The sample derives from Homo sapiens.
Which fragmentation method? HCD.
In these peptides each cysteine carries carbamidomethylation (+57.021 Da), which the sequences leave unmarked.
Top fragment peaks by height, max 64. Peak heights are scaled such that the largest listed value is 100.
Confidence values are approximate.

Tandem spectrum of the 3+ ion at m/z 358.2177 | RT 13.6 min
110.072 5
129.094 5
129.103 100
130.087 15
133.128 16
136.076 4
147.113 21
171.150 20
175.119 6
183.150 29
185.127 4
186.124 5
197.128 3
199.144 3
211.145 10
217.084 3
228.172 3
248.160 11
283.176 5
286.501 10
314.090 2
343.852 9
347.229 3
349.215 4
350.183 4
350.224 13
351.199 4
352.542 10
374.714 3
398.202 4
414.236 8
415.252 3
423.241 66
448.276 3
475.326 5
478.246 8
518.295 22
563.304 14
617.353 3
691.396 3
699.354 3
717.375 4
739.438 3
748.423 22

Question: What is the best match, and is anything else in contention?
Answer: KVPGKDTVTK [99%]

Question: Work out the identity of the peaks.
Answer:
m/z 129.10: y1-H2O
m/z 130.09: y1-NH3
m/z 147.11: y1
m/z 211.15: b2-NH3
m/z 228.17: b2
m/z 248.16: y2
m/z 283.18: internal-PGK
m/z 347.23: y3
m/z 352.54: p-NH3(3+)
m/z 374.71: y7(2+)
m/z 398.20: internal-PGKD
m/z 414.24: y8-H2O(2+)
m/z 423.24: y8(2+)
m/z 448.28: y4
m/z 563.30: y5
m/z 691.40: y6
m/z 748.42: y7

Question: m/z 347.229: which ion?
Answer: m/z 347.229 = y3; the last 3 residues (VTK), charge 1+.

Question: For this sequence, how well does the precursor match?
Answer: theoretical_mz=358.2169; error=+2.3 ppm.

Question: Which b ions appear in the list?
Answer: b2.